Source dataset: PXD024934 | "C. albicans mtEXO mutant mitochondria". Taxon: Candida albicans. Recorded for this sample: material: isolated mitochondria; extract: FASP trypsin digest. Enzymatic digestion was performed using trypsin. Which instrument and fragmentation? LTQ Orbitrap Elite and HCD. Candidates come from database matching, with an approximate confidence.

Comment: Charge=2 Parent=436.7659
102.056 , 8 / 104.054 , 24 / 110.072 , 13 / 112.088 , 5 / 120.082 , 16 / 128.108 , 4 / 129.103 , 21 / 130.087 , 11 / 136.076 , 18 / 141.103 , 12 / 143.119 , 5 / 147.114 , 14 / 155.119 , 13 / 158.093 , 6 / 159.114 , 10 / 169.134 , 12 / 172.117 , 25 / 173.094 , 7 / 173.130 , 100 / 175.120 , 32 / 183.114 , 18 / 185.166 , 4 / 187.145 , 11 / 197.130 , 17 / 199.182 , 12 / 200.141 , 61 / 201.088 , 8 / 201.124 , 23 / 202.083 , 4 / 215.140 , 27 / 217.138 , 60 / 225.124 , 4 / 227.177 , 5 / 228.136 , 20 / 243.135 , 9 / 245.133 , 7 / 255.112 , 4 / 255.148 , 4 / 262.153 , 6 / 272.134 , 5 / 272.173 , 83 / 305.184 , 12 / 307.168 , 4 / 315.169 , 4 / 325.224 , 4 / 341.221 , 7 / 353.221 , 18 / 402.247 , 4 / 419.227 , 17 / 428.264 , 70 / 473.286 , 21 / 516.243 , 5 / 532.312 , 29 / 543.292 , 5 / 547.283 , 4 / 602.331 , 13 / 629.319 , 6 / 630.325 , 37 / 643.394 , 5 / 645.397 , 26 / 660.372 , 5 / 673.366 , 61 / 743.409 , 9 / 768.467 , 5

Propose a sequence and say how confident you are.
NLIINSAK (98%)

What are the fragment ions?
y1 147.11, y3 305.18, y4 419.23, y5 532.31, y6 645.40, b2 228.14, b3 341.22, y1-H2O 129.10, y1-NH3 130.09, y2-NH3 201.12, a2 200.14
Probably mixed in: SIAEALNR (2+, m/z 437.25): y1 175.12, y3 402.25, y4 473.29, y5 602.33, y6 673.37